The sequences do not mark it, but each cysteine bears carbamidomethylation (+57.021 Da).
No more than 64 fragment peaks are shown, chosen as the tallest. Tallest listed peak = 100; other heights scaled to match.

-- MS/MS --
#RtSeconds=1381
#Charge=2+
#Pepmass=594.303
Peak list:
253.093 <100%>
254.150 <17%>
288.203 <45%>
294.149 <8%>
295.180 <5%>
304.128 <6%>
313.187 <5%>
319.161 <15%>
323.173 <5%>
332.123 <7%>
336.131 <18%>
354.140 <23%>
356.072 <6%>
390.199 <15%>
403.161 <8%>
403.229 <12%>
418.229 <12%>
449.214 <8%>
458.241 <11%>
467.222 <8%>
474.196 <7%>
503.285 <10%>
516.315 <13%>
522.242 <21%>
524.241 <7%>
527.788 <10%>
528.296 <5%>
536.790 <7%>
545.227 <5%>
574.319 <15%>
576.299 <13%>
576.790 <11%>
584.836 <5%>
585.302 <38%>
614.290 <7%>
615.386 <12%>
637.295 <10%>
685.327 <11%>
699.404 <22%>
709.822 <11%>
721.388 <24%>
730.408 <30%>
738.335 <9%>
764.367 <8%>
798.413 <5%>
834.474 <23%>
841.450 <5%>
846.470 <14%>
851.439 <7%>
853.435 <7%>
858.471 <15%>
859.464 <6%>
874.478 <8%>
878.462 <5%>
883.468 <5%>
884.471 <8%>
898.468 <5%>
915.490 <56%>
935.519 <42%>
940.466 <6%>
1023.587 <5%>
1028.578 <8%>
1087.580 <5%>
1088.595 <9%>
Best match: DHTLFALADGK 0.99
Modifications: none
Formula: C53H82N14O17
Intensity explained: 43%
Neutral mass: 1186.591 Da
Stretches of unproven order: D9-K11
Matched peaks:
253.093: b2
319.161: y3
336.131: b3-H2O
354.140: b3
390.199: y4
449.214: b4-H2O
467.222: b4
503.285: y5
527.788: y10-H2O²⁺
536.790: y10²⁺
574.319: y6
585.302: prec-H2O²⁺
614.290: b5
685.327: b6
721.388: y7
798.413: b7
834.474: y8
851.439: b8-H2O
935.519: y9

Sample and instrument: Protein cleavage by trypsin. The spectra come from Orbitrap Exploris 480, and fragmentation was by HCD.